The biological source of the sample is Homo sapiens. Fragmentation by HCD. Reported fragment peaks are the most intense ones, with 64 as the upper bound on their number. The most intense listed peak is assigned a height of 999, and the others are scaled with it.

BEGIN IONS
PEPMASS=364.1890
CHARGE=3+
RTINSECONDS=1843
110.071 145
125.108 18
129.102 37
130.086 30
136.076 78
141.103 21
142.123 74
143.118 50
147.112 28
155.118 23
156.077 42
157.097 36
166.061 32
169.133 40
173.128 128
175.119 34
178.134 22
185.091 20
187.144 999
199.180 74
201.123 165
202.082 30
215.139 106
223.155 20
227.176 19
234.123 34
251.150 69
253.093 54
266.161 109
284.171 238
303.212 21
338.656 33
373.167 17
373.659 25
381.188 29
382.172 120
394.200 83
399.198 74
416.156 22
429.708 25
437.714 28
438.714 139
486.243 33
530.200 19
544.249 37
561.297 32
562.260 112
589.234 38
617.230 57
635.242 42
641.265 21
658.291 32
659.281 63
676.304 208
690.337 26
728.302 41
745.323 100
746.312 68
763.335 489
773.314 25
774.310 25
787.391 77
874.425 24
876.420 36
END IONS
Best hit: TILSNYDHK
P(correct): 99%
Chemical formula: C48H75N13O16 | Calculated mass: 1089.5455 Da | Precursor error: -0.3 ppm | Explained intensity: 78% | Organism: Homo sapiens | Neutral mass: 1089.545 Da | Residues whose order the peaks leave open: T1-I2
Fragment assignments: 147.112 y1 +K, 284.171 y2 +H, 399.198 y3 +D, 562.260 y4 +Y, 676.304 y5 +N, 338.656 y5^2+, 763.335 y6 +S, 382.172 y6^2+, 876.420 y7 +L, 438.714 y7^2+, 215.139 b2 +TI, 129.102 y1-H2O, 130.086 y1-NH3, 266.161 y2-H2O, 381.188 y3-H2O, 544.249 y4-H2O, 658.291 y5-H2O, 659.281 y5-NH3, 745.323 y6-H2O, 746.312 y6-NH3, 373.167 y6-H2O^2+, 373.659 y6-NH3^2+, 429.708 y7-H2O^2+, 187.144 a2, 173.128 int(LS-CO), 199.180 int(IL-CO), 201.123 int(LS), 202.082 int(SN), 227.176 int(IL), 253.093 int(DH), 416.156 int(YDH), 530.200 int(NYDH), 110.071 Imm-H, 136.076 Imm-Y